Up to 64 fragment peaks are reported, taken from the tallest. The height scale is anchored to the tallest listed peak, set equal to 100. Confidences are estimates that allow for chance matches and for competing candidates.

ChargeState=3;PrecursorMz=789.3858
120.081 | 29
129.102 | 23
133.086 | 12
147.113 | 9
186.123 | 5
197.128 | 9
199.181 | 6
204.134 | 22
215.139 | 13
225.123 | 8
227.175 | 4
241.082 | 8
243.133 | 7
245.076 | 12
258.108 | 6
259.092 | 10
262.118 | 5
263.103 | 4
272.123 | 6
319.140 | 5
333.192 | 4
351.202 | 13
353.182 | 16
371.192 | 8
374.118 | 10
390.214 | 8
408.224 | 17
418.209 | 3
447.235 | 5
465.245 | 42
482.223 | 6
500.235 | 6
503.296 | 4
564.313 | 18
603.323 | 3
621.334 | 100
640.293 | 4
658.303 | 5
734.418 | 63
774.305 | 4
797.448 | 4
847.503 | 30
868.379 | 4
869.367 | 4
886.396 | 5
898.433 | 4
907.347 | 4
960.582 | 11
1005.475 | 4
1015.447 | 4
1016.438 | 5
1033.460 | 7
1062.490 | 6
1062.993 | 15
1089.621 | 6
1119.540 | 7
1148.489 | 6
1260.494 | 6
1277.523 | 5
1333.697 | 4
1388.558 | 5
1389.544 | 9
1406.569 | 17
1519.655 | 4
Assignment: ELQEGTNNFDEELLLGVGGFGK - almost certain, 99%
Elemental formula: C104H160N26O37; Calculated mass: 2365.1438 Da; Bond coverage: 18 of 21; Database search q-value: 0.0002; Neutral mass: 2365.136 Da; Peptide ends: one end was not made by the enzyme; Residues whose order the peaks leave open: E1-L2, G5-T6
Marked peaks:
147.113	y1
204.134	y2
351.202	y3
408.224	y4
465.245	y5
564.313	y6
621.334	y7
734.418	y8
847.503	y9
960.582	y10
1089.621	y11
1333.697	y13
243.133	b2
371.192	b3
500.235	b4
658.303	b6
886.396	b8
1033.460	b9
1148.489	b10
1277.523	b11
1406.569	b12
1519.655	b13
129.102	y1-H2O
186.123	y2-H2O
333.192	y3-H2O
390.214	y4-H2O
225.123	b2-H2O
353.182	b3-H2O
482.223	b4-H2O
640.293	b6-H2O
868.379	b8-H2O
869.367	b8-NH3
1015.447	b9-H2O
1016.438	b9-NH3
1260.494	b11-NH3
1388.558	b12-H2O
1389.544	b12-NH3
215.139	a2
199.181	int. LL-CO
227.175	int. LL
241.082	int. EE-H2O
245.076	int. DE
258.108	int. QE
259.092	int. EE
262.118	int. NF
263.103	int. FD
319.140	int. GGFG
374.118	int. DEE
120.081	Imm-F

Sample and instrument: The sample was sourced from Marchantia polymorpha. Protease for the digest: trypsin. MS instrument: Orbitrap Exploris 480 | fragmentation: HCD.